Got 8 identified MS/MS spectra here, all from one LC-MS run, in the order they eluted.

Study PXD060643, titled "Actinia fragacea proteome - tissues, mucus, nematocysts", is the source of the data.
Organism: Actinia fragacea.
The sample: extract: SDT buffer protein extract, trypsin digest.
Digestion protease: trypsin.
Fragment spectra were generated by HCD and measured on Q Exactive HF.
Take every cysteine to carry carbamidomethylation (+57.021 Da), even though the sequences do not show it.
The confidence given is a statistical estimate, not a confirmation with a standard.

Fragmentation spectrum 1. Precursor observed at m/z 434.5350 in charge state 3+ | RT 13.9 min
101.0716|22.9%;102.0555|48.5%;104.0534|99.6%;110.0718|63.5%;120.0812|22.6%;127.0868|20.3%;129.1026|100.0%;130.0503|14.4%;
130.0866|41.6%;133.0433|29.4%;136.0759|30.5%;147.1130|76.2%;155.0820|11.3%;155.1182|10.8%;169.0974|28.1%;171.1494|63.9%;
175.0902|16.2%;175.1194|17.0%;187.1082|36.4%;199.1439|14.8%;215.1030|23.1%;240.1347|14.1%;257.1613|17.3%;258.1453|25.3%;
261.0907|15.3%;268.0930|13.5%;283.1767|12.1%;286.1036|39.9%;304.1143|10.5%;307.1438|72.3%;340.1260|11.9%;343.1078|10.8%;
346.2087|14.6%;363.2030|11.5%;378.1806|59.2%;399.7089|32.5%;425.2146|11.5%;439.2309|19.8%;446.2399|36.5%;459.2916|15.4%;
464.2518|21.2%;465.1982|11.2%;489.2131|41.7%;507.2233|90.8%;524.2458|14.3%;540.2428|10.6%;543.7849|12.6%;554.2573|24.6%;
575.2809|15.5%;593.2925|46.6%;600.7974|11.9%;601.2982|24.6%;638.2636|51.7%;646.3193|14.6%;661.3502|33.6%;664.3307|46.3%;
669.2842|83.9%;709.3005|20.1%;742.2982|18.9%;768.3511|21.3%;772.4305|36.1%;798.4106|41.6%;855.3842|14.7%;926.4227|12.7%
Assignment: KAYTEAMEACK, very strong, 99%
Modifications: only the fixed ones
Calculated mass: 1300.5792 Da
Source protein: 14-3-3-like protein 2 (LOC116286467, A0A6P8H7Y1)
Observed mass: 1300.583 Da
Order not fixed by the main ion series: K1-Y3
Peak labels:
101.0716|22.9% ?;102.0555|48.5% imm. E;104.0534|99.6% imm. M;110.0718|63.5% ?;120.0812|22.6% ?;127.0868|20.3% ?;129.1026|100.0% y1-H2O;130.0503|14.4% ?;
130.0866|41.6% y1-NH3;133.0433|29.4% imm. C(cam);136.0759|30.5% imm. Y;147.1130|76.2% y1;155.0820|11.3% ?;155.1182|10.8% ?;169.0974|28.1% ?;171.1494|63.9% ?;
175.0902|16.2% ?;175.1194|17.0% ?;187.1082|36.4% ?;199.1439|14.8% ?;215.1030|23.1% ?;240.1347|14.1% ?;257.1613|17.3% ?;258.1453|25.3% ?;
261.0907|15.3% ?;268.0930|13.5% ?;283.1767|12.1% ?;286.1036|39.9% ?;304.1143|10.5% ?;307.1438|72.3% y2;340.1260|11.9% ?;343.1078|10.8% ?;
346.2087|14.6% ?;363.2030|11.5% b3;378.1806|59.2% y3;399.7089|32.5% ?;425.2146|11.5% ?;439.2309|19.8% ?;446.2399|36.5% b4-H2O;459.2916|15.4% ?;
464.2518|21.2% b4;465.1982|11.2% internal-AYTE;489.2131|41.7% y4-H2O;507.2233|90.8% y4;524.2458|14.3% ?;540.2428|10.6% ?;543.7849|12.6% ?;554.2573|24.6% ?;
575.2809|15.5% b5-H2O;593.2925|46.6% b5;600.7974|11.9% ?;601.2982|24.6% ?;638.2636|51.7% y5;646.3193|14.6% b6-H2O;661.3502|33.6% ?;664.3307|46.3% b6;
669.2842|83.9% ?;709.3005|20.1% y6;742.2982|18.9% ?;768.3511|21.3% ?;772.4305|36.1% ?;798.4106|41.6% ?;855.3842|14.7% ?;926.4227|12.7% ?

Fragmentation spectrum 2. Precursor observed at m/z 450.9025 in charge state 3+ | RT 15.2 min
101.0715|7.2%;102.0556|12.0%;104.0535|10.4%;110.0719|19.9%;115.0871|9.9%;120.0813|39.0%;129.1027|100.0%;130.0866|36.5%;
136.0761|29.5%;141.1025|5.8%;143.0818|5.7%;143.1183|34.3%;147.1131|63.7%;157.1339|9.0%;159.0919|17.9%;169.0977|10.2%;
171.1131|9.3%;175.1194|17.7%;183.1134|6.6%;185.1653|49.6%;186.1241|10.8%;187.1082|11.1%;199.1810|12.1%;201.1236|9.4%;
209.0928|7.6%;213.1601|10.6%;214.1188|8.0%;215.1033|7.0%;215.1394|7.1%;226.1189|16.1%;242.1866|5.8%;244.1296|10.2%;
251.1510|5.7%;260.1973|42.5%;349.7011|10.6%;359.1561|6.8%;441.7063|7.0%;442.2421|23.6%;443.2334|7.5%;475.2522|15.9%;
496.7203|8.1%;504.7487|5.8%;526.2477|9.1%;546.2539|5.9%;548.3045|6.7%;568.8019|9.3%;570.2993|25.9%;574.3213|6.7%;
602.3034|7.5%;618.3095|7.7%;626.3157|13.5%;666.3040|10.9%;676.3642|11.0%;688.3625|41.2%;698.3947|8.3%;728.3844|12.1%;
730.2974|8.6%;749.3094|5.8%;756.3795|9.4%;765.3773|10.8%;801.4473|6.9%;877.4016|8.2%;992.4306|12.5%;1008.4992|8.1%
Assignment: VDKDKFENDIK, very strong, 99%
Modifications: none
Calculated mass: 1349.6827 Da
Source protein: Transcobalamin-2-like (LOC116294060, A0A6P8HXQ5)
Observed mass: 1349.686 Da
Order not fixed by the main ion series: D4-K5, E7-D9
Peak labels:
101.0715|7.2% ?;102.0556|12.0% imm. E;104.0535|10.4% ?;110.0719|19.9% ?;115.0871|9.9% ?;120.0813|39.0% imm. F;129.1027|100.0% y1-H2O;130.0866|36.5% y1-NH3;
136.0761|29.5% ?;141.1025|5.8% ?;143.0818|5.7% ?;143.1183|34.3% ?;147.1131|63.7% y1;157.1339|9.0% ?;159.0919|17.9% ?;169.0977|10.2% ?;
171.1131|9.3% ?;175.1194|17.7% ?;183.1134|6.6% ?;185.1653|49.6% ?;186.1241|10.8% ?;187.1082|11.1% a2;199.1810|12.1% ?;201.1236|9.4% ?;
209.0928|7.6% ?;213.1601|10.6% ?;214.1188|8.0% ?;215.1033|7.0% b2;215.1394|7.1% ?;226.1189|16.1% ?;242.1866|5.8% y2-H2O;244.1296|10.2% ?;
251.1510|5.7% ?;260.1973|42.5% y2;349.7011|10.6% ?;359.1561|6.8% internal-DKD;441.7063|7.0% ?;442.2421|23.6% ?;443.2334|7.5% ?;475.2522|15.9% ?;
496.7203|8.1% ?;504.7487|5.8% y8++;526.2477|9.1% ?;546.2539|5.9% b9++;548.3045|6.7% ?;568.8019|9.3% y9++;570.2993|25.9% ?;574.3213|6.7% ?;
602.3034|7.5% ?;618.3095|7.7% y5;626.3157|13.5% y10++;666.3040|10.9% ?;676.3642|11.0% ?;688.3625|41.2% ?;698.3947|8.3% ?;728.3844|12.1% ?;
730.2974|8.6% ?;749.3094|5.8% ?;756.3795|9.4% ?;765.3773|10.8% y6;801.4473|6.9% ?;877.4016|8.2% ?;992.4306|12.5% ?;1008.4992|8.1% y8

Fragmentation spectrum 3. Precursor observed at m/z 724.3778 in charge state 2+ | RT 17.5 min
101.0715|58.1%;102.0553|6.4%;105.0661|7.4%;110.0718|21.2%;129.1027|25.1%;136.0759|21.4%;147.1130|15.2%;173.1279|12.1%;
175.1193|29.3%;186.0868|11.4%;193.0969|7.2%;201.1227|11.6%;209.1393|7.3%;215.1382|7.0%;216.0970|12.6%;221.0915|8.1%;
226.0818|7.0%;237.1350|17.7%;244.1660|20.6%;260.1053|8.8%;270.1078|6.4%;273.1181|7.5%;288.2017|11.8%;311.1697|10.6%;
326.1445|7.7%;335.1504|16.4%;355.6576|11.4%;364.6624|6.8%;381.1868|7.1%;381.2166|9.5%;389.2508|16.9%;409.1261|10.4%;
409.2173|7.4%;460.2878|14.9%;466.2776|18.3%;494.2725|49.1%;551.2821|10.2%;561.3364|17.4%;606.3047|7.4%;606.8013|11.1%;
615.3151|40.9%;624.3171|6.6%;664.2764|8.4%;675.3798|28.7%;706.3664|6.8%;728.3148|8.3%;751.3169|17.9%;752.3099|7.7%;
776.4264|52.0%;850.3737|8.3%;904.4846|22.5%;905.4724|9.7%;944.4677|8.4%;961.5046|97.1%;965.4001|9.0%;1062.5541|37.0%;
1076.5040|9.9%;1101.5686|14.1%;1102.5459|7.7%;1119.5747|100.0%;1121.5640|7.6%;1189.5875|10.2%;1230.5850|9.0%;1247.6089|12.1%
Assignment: LSQGTGQTNTATLR, very strong, 99%
Modifications: none
Calculated mass: 1446.7427 Da
Source protein: Conserved oligomeric Golgi complex subunit 5 (LOC116301452, A0A6P8II33)
Observed mass: 1446.741 Da
Order not fixed by the main ion series: L1-S2
Peak labels:
101.0715|58.1% imm. Q;102.0553|6.4% ?;105.0661|7.4% ?;110.0718|21.2% ?;129.1027|25.1% ?;136.0759|21.4% ?;147.1130|15.2% ?;173.1279|12.1% a2;
175.1193|29.3% y1;186.0868|11.4% internal-QG;193.0969|7.2% ?;201.1227|11.6% b2;209.1393|7.3% ?;215.1382|7.0% internal-TL;216.0970|12.6% internal-SQ;221.0915|8.1% ?;
226.0818|7.0% ?;237.1350|17.7% ?;244.1660|20.6% ?;260.1053|8.8% ?;270.1078|6.4% ?;273.1181|7.5% internal-SQG;288.2017|11.8% y2;311.1697|10.6% b3-H2O;
326.1445|7.7% ?;335.1504|16.4% ?;355.6576|11.4% ?;364.6624|6.8% ?;381.1868|7.1% ?;381.2166|9.5% ?;389.2508|16.9% y3;409.1261|10.4% ?;
409.2173|7.4% ?;460.2878|14.9% y4;466.2776|18.3% ?;494.2725|49.1% ?;551.2821|10.2% y11-H2O++;561.3364|17.4% y5;606.3047|7.4% ?;606.8013|11.1% ?;
615.3151|40.9% y12-H2O++;624.3171|6.6% y12++;664.2764|8.4% ?;675.3798|28.7% y6;706.3664|6.8% ?;728.3148|8.3% ?;751.3169|17.9% ?;752.3099|7.7% ?;
776.4264|52.0% y7;850.3737|8.3% ?;904.4846|22.5% y8;905.4724|9.7% ?;944.4677|8.4% ?;961.5046|97.1% y9;965.4001|9.0% ?;1062.5541|37.0% y10;
1076.5040|9.9% ?;1101.5686|14.1% y11-H2O;1102.5459|7.7% y11-NH3;1119.5747|100.0% y11;1121.5640|7.6% ?;1189.5875|10.2% ?;1230.5850|9.0% ?;1247.6089|12.1% ?

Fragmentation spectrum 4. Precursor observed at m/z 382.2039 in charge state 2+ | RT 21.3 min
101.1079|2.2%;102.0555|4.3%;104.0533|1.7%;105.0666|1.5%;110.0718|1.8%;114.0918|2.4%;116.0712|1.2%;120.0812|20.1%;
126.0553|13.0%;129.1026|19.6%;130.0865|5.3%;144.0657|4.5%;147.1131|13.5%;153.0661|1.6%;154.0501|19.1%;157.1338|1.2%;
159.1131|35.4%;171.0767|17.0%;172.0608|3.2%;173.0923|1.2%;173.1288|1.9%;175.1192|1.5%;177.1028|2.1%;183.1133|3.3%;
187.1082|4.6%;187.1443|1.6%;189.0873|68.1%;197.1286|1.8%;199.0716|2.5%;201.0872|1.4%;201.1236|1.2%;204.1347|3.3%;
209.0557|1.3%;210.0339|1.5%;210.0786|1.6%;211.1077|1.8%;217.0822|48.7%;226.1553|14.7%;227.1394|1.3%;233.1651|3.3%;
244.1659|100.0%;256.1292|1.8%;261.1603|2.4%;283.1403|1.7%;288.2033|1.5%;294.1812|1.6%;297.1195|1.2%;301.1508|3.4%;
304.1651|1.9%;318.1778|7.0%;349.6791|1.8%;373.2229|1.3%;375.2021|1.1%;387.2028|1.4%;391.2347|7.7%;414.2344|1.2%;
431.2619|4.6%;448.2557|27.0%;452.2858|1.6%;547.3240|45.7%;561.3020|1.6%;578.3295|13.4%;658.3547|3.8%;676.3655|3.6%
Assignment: SEVGFPK, very strong, 99%
Modifications: none
Calculated mass: 762.3912 Da
Source protein: Endothelin-converting enzyme homolog (LOC116300266, A0A6P8IC11)
Observed mass: 762.393 Da
Order not fixed by the main ion series: none
Peak labels:
101.1079|2.2% imm. K;102.0555|4.3% imm. E;104.0533|1.7% ?;105.0666|1.5% ?;110.0718|1.8% ?;114.0918|2.4% ?;116.0712|1.2% ?;120.0812|20.1% imm. F;
126.0553|13.0% ?;129.1026|19.6% y1-H2O;130.0865|5.3% y1-NH3;144.0657|4.5% ?;147.1131|13.5% y1;153.0661|1.6% ?;154.0501|19.1% ?;157.1338|1.2% ?;
159.1131|35.4% ?;171.0767|17.0% ?;172.0608|3.2% ?;173.0923|1.2% ?;173.1288|1.9% ?;175.1192|1.5% ?;177.1028|2.1% ?;183.1133|3.3% ?;
187.1082|4.6% ?;187.1443|1.6% ?;189.0873|68.1% a2;197.1286|1.8% ?;199.0716|2.5% b2-H2O;201.0872|1.4% ?;201.1236|1.2% ?;204.1347|3.3% ?;
209.0557|1.3% ?;210.0339|1.5% ?;210.0786|1.6% ?;211.1077|1.8% ?;217.0822|48.7% b2;226.1553|14.7% y2-H2O;227.1394|1.3% y2-NH3;233.1651|3.3% ?;
244.1659|100.0% y2;256.1292|1.8% ?;261.1603|2.4% ?;283.1403|1.7% ?;288.2033|1.5% ?;294.1812|1.6% ?;297.1195|1.2% ?;301.1508|3.4% ?;
304.1651|1.9% internal-VGF;318.1778|7.0% ?;349.6791|1.8% ?;373.2229|1.3% y3-H2O;375.2021|1.1% ?;387.2028|1.4% ?;391.2347|7.7% y3;414.2344|1.2% ?;
431.2619|4.6% ?;448.2557|27.0% y4;452.2858|1.6% ?;547.3240|45.7% y5;561.3020|1.6% ?;578.3295|13.4% ?;658.3547|3.8% y6-H2O;676.3655|3.6% y6

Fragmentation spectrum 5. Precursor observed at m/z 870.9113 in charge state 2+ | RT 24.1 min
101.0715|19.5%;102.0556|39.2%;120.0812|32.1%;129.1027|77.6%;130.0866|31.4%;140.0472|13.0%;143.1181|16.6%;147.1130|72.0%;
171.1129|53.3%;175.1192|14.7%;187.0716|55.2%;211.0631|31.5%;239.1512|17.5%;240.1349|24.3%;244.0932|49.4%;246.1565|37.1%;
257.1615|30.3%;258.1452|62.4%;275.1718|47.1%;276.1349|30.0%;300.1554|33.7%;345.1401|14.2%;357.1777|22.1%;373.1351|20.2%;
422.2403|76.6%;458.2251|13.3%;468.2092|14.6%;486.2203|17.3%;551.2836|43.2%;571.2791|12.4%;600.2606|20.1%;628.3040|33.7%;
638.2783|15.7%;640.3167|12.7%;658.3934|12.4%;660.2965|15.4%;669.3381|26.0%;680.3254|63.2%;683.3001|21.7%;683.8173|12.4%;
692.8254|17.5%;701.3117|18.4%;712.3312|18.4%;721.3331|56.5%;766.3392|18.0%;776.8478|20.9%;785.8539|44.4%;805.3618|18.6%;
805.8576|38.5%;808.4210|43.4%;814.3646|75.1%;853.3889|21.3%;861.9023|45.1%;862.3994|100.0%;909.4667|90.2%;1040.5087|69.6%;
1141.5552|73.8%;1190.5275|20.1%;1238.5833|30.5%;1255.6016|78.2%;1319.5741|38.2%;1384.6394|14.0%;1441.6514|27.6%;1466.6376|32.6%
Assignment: LGEGENTMTKEEFQK, very strong, 99%
Modifications: none
Calculated mass: 1739.8036 Da
Source protein: Sorting nexin (LOC116301225, A0A6P8IHR3)
Observed mass: 1739.808 Da
Order not fixed by the main ion series: none
Peak labels:
101.0715|19.5% imm. Q;102.0556|39.2% imm. E;120.0812|32.1% imm. F;129.1027|77.6% y1-H2O;130.0866|31.4% y1-NH3;140.0472|13.0% ?;143.1181|16.6% a2;147.1130|72.0% y1;
171.1129|53.3% b2;175.1192|14.7% ?;187.0716|55.2% internal-GE;211.0631|31.5% ?;239.1512|17.5% ?;240.1349|24.3% ?;244.0932|49.4% internal-EN;246.1565|37.1% ?;
257.1615|30.3% y2-H2O;258.1452|62.4% y2-NH3;275.1718|47.1% y2;276.1349|30.0% internal-FQ;300.1554|33.7% b3;345.1401|14.2% internal-ENT;357.1777|22.1% b4;373.1351|20.2% internal-GEGE;
422.2403|76.6% y3;458.2251|13.3% a5;468.2092|14.6% b5-H2O;486.2203|17.3% b5;551.2836|43.2% y4;571.2791|12.4% y9++;600.2606|20.1% b6;628.3040|33.7% y10++;
638.2783|15.7% ?;640.3167|12.7% ?;658.3934|12.4% ?;660.2965|15.4% b12++;669.3381|26.0% ?;680.3254|63.2% y5;683.3001|21.7% b7-H2O;683.8173|12.4% y11-H2O++;
692.8254|17.5% y11++;701.3117|18.4% b7;712.3312|18.4% y12-H2O++;721.3331|56.5% y12++;766.3392|18.0% ?;776.8478|20.9% y13-H2O++;785.8539|44.4% y13++;805.3618|18.6% y14-H2O++;
805.8576|38.5% y14-NH3++;808.4210|43.4% y6;814.3646|75.1% y14++;853.3889|21.3% ?;861.9023|45.1% precursor-H2O++;862.3994|100.0% precursor-NH3++;909.4667|90.2% y7;1040.5087|69.6% y8;
1141.5552|73.8% y9;1190.5275|20.1% b11;1238.5833|30.5% y10-NH3;1255.6016|78.2% y10;1319.5741|38.2% b12;1384.6394|14.0% y11;1441.6514|27.6% y12;1466.6376|32.6% b13

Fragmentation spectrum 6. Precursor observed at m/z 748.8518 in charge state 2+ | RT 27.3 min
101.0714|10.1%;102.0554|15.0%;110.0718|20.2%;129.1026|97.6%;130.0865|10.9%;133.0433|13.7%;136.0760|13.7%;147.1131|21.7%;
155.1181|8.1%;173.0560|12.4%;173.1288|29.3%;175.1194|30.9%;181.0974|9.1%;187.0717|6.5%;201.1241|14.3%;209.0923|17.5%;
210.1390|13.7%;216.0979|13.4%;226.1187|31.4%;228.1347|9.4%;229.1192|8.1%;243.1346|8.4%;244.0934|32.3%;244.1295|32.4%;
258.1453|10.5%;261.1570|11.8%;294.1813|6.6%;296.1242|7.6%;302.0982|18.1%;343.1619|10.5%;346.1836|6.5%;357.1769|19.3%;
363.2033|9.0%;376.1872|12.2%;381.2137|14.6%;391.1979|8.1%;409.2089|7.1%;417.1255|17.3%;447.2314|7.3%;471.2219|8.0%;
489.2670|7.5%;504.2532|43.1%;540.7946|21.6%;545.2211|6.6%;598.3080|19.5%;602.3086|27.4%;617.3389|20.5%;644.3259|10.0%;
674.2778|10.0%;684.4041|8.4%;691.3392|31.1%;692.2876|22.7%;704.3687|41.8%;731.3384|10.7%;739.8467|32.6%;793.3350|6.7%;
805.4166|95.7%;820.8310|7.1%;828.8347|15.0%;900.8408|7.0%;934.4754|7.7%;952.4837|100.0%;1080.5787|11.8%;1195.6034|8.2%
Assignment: DGEDKFTSLGTGNR, very strong, 99%
Modifications: none
Calculated mass: 1495.6903 Da
Source protein: procollagen-proline 4-dioxygenase (LOC116299395, A0A6P8IE07)
Observed mass: 1495.689 Da
Order not fixed by the main ion series: G12-N13
Peak labels:
101.0714|10.1% ?;102.0554|15.0% imm. E;110.0718|20.2% ?;129.1026|97.6% ?;130.0865|10.9% ?;133.0433|13.7% ?;136.0760|13.7% ?;147.1131|21.7% ?;
155.1181|8.1% ?;173.0560|12.4% b2;173.1288|29.3% internal-SL-CO;175.1194|30.9% y1;181.0974|9.1% ?;187.0717|6.5% internal-GE;201.1241|14.3% internal-SL;209.0923|17.5% ?;
210.1390|13.7% ?;216.0979|13.4% internal-GTG;226.1187|31.4% ?;228.1347|9.4% ?;229.1192|8.1% ?;243.1346|8.4% ?;244.0934|32.3% ?;244.1295|32.4% internal-DK;
258.1453|10.5% internal-SLG;261.1570|11.8% ?;294.1813|6.6% ?;296.1242|7.6% ?;302.0982|18.1% b3;343.1619|10.5% ?;346.1836|6.5% y3;357.1769|19.3% ?;
363.2033|9.0% ?;376.1872|12.2% ?;381.2137|14.6% ?;391.1979|8.1% internal-DKF;409.2089|7.1% ?;417.1255|17.3% b4;447.2314|7.3% y4;471.2219|8.0% ?;
489.2670|7.5% ?;504.2532|43.1% y5;540.7946|21.6% y10++;545.2211|6.6% b5;598.3080|19.5% y11++;602.3086|27.4% ?;617.3389|20.5% y6;644.3259|10.0% ?;
674.2778|10.0% b6-H2O;684.4041|8.4% ?;691.3392|31.1% y13++;692.2876|22.7% b6;704.3687|41.8% y7;731.3384|10.7% ?;739.8467|32.6% precursor-H2O++;793.3350|6.7% b7;
805.4166|95.7% y8;820.8310|7.1% ?;828.8347|15.0% ?;900.8408|7.0% ?;934.4754|7.7% y9-H2O;952.4837|100.0% y9;1080.5787|11.8% y10;1195.6034|8.2% y11

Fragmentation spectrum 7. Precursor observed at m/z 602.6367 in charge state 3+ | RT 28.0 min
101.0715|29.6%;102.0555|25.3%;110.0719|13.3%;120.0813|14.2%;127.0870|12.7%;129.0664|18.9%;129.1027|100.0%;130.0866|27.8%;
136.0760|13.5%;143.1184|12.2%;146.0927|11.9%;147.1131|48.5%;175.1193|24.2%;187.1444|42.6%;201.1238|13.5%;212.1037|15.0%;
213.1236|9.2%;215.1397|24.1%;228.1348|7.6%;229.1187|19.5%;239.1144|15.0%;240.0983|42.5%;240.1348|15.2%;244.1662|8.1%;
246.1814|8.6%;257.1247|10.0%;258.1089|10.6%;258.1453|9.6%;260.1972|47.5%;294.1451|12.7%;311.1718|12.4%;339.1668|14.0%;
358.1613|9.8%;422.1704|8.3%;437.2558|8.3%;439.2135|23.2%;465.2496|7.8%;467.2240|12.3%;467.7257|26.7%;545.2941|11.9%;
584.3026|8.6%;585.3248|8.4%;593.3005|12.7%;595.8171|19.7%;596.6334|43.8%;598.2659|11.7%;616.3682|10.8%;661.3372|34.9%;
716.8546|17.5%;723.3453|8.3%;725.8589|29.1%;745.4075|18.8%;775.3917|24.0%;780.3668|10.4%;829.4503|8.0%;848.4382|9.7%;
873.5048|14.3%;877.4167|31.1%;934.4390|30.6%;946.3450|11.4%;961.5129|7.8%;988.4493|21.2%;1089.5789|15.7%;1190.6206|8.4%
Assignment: QQVEMTSEKEVQELK, very strong, 99%
Modifications: none
Calculated mass: 1804.8877 Da
Source protein: Betaine--homocysteine S-methyltransferase 1-like isoform X1 (LOC116297504, A0A6P8I1E8)
Observed mass: 1804.888 Da
Order not fixed by the main ion series: S7-E8, V11-E13
Peak labels:
101.0715|29.6% a1;102.0555|25.3% imm. E;110.0719|13.3% ?;120.0813|14.2% ?;127.0870|12.7% ?;129.0664|18.9% ?;129.1027|100.0% y1-H2O;130.0866|27.8% y1-NH3;
136.0760|13.5% ?;143.1184|12.2% ?;146.0927|11.9% ?;147.1131|48.5% y1;175.1193|24.2% ?;187.1444|42.6% ?;201.1238|13.5% internal-VE-CO;212.1037|15.0% ?;
213.1236|9.2% ?;215.1397|24.1% ?;228.1348|7.6% internal-QV;229.1187|19.5% internal-VE;239.1144|15.0% b2-H2O;240.0983|42.5% b2-NH3;240.1348|15.2% internal-EK-H2O;244.1662|8.1% ?;
246.1814|8.6% ?;257.1247|10.0% b2;258.1089|10.6% internal-QE;258.1453|9.6% internal-EK;260.1972|47.5% y2;294.1451|12.7% ?;311.1718|12.4% ?;339.1668|14.0% b3-NH3;
358.1613|9.8% ?;422.1704|8.3% ?;437.2558|8.3% y7++;439.2135|23.2% ?;465.2496|7.8% ?;467.2240|12.3% b4-H2O;467.7257|26.7% ?;545.2941|11.9% y9++;
584.3026|8.6% ?;585.3248|8.4% ?;593.3005|12.7% ?;595.8171|19.7% y10++;596.6334|43.8% precursor-H2O+++;598.2659|11.7% b5-H2O;616.3682|10.8% y5;661.3372|34.9% y11++;
716.8546|17.5% y12-H2O++;723.3453|8.3% ?;725.8589|29.1% y12++;745.4075|18.8% y6;775.3917|24.0% y13++;780.3668|10.4% ?;829.4503|8.0% ?;848.4382|9.7% ?;
873.5048|14.3% y7;877.4167|31.1% ?;934.4390|30.6% ?;946.3450|11.4% ?;961.5129|7.8% ?;988.4493|21.2% ?;1089.5789|15.7% y9;1190.6206|8.4% y10

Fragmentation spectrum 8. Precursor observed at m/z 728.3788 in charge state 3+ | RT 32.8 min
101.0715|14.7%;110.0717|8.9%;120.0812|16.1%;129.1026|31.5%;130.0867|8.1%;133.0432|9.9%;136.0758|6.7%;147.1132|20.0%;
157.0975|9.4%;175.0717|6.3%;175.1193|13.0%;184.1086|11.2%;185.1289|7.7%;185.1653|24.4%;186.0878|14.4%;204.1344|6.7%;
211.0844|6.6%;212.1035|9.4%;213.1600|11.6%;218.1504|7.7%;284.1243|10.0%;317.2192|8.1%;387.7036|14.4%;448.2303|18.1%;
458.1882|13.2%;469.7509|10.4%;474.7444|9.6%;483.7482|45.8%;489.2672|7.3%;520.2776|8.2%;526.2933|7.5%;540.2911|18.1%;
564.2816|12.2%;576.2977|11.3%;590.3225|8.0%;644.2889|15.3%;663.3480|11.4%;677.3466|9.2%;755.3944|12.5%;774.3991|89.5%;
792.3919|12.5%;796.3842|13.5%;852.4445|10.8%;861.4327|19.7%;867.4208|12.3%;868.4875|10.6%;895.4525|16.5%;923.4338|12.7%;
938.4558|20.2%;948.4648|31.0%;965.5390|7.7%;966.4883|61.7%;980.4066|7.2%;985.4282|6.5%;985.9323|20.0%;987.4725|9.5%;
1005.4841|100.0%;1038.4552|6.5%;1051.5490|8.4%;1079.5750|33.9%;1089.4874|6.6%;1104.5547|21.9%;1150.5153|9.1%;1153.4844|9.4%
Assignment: NPPKETEVALVGSSPTSGDVAK, very strong, 99%
Modifications: none
Calculated mass: 2182.1117 Da
Source protein: Heat shock protein beta-6-like (LOC116303826, A0A6P8IQR8)
Observed mass: 2182.115 Da
Order not fixed by the main ion series: N1-P2, P3-E7, G18-D19
Peak labels:
101.0715|14.7% ?;110.0717|8.9% ?;120.0812|16.1% ?;129.1026|31.5% y1-H2O;130.0867|8.1% y1-NH3;133.0432|9.9% ?;136.0758|6.7% ?;147.1132|20.0% y1;
157.0975|9.4% internal-VG;175.0717|6.3% internal-SS;175.1193|13.0% ?;184.1086|11.2% a2;185.1289|7.7% internal-AL;185.1653|24.4% internal-LV-CO;186.0878|14.4% ?;204.1344|6.7% ?;
211.0844|6.6% ?;212.1035|9.4% b2;213.1600|11.6% internal-LV;218.1504|7.7% y2;284.1243|10.0% ?;317.2192|8.1% y3;387.7036|14.4% y8++;448.2303|18.1% b8++;
458.1882|13.2% internal-PTSGD;469.7509|10.4% ?;474.7444|9.6% ?;483.7482|45.8% b9++;489.2672|7.3% y5;520.2776|8.2% ?;526.2933|7.5% ?;540.2911|18.1% b10++;
564.2816|12.2% ?;576.2977|11.3% y6;590.3225|8.0% ?;644.2889|15.3% ?;663.3480|11.4% ?;677.3466|9.2% y7;755.3944|12.5% ?;774.3991|89.5% y8;
792.3919|12.5% ?;796.3842|13.5% b7;852.4445|10.8% ?;861.4327|19.7% y9;867.4208|12.3% ?;868.4875|10.6% ?;895.4525|16.5% b8;923.4338|12.7% ?;
938.4558|20.2% ?;948.4648|31.0% y10;965.5390|7.7% ?;966.4883|61.7% b9;980.4066|7.2% ?;985.4282|6.5% ?;985.9323|20.0% ?;987.4725|9.5% y11-H2O;
1005.4841|100.0% y11;1038.4552|6.5% ?;1051.5490|8.4% ?;1079.5750|33.9% b10;1089.4874|6.6% ?;1104.5547|21.9% y12;1150.5153|9.1% ?;1153.4844|9.4% ?